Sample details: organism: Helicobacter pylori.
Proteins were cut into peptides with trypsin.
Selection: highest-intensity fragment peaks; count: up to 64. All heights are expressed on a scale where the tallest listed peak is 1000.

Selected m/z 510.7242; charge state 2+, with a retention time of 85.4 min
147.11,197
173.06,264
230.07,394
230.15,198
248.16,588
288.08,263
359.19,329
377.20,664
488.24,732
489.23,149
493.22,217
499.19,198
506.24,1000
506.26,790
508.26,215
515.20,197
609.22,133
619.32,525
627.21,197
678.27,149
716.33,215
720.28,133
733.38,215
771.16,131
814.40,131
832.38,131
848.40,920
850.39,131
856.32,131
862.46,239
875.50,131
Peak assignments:
y7 848.40
y4-H2O 488.24
y3 377.20
y2 248.16
y5 619.32
y3-H2O 359.19
b2 173.06
b3 288.08
y6-NH3 716.33
y6 733.38
y1 147.11
b5 515.20
b8-H2O 856.32
Match: GDDNLEETK (prob. 0.99)
Modified residues: none; Chemical formula: C40H65N11O20; Calculated mass: 1019.4407 Da; Bond coverage: 7 of 8; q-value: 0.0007; Protein: Proline--tRNA ligase (proS, Q9ZMJ6); Location: 299-307; Stretches of unproven order: G1-D2